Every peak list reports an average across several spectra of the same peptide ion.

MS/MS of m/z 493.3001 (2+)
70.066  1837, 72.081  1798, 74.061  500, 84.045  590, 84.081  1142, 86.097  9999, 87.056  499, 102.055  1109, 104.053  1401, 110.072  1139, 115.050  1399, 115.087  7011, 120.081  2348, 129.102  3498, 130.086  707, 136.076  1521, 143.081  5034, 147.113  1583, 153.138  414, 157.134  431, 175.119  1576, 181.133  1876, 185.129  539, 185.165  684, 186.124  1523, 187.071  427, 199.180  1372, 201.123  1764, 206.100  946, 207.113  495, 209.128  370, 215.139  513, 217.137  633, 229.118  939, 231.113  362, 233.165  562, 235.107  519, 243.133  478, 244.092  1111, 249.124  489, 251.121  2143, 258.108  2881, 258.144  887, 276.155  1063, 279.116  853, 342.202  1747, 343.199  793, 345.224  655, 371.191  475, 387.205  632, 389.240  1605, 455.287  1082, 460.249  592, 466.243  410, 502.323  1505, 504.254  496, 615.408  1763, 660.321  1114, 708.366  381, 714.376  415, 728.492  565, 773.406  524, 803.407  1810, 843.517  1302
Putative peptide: AADIILLEK (confidence 99%)
Mods: none; Intensity explained: 58%; Cleavages seen: 7 of 8; From protein: Magnesium-transporting ATPase, P-type 1 (mgtA, P0ABB8); Organism: Escherichia coli; Residues whose order the peaks leave open: none
Explained peaks: y1 (147.113), y2 (276.155), y3 (389.240), y4 (502.323), y5 (615.408), y6 (728.492), y7 (843.517), b2 (143.081), b3 (258.108), b4 (371.191), y1-H2O (129.102), y1-NH3 (130.086), y2-H2O (258.144), a2 (115.087), a4 (343.199), AD internal (187.071), DI-CO internal (201.123), LE-CO internal (215.139), DI internal (229.118), LE internal (243.133), DII internal (342.202), DIIL internal (455.287), immonium E-H2O (84.045), immonium K-NH3 (84.081), immonium L/I (86.097), immonium E (102.055)

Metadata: Organism: Escherichia coli. Note that fragmentation was by HCD.